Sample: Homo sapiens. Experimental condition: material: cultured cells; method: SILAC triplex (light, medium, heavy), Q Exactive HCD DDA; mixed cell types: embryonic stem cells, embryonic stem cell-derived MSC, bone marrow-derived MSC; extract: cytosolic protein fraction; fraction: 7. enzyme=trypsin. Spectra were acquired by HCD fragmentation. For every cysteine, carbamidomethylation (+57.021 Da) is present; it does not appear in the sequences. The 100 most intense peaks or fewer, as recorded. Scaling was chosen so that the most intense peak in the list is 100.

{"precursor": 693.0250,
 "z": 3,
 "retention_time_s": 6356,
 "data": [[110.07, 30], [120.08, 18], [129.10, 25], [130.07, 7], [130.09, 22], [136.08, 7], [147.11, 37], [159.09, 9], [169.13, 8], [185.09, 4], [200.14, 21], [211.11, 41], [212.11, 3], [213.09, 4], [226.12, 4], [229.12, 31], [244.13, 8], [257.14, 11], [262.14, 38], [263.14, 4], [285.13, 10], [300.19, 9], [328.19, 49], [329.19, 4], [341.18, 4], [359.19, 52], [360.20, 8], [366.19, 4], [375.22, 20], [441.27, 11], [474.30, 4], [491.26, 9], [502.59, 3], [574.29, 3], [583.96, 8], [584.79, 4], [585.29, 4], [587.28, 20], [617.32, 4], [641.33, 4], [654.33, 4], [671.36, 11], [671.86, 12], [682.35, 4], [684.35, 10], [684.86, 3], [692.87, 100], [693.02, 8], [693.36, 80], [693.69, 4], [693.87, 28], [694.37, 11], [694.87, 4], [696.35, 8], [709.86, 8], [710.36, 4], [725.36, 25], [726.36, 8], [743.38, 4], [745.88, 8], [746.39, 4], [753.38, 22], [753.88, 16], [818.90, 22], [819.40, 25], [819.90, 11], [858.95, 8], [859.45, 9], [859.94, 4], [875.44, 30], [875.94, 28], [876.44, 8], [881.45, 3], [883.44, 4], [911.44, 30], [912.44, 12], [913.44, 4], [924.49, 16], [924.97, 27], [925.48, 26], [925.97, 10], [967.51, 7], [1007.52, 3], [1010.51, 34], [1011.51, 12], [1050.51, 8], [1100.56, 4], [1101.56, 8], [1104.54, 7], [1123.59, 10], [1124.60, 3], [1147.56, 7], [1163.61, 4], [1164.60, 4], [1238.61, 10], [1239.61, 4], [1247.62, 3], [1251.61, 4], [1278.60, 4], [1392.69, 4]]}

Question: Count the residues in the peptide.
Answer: The peptide has 19 residues.

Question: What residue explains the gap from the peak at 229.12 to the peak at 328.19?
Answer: The observed gap, 99.07, agrees with the residue mass of valine (V), 99.07.

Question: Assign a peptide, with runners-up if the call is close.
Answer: (ac)-SVVLMSHLGRPDGVPMPDK
Probability: 99%

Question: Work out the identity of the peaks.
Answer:
147.11,y1
262.14,y2
359.19,y3
587.28,y5
743.38,y7
584.79,y11++
641.33,y12++
709.86,y13++
753.38,y14++
818.90,y15++
875.44,y16++
583.96,y16+++
924.97,y17++
229.12,b2
328.19,b3
441.27,b4
696.35,b13++
745.88,b14++
129.10,y1-H2O
130.09,y1-NH3
244.13,y2-H2O
341.18,y3-H2O
725.36,y7-H2O
211.11,b2-H2O
300.19,a3
693.02,prec+++
185.09,internal PD-CO
213.09,internal PD
110.07,Imm-H
212.11,b2-H2O isotope
263.14,y2 isotope
329.19,b3 isotope
360.20,y3 isotope
585.29,y11++ isotope
710.36,y13++ isotope
726.36,y7-H2O isotope
753.88,y14++ isotope
819.40,y15++ isotope
819.90,y15++ 2nd isotope
875.94,y16++ isotope
876.44,y16++ 2nd isotope
925.48,y17++ isotope
925.97,y17++ 2nd isotope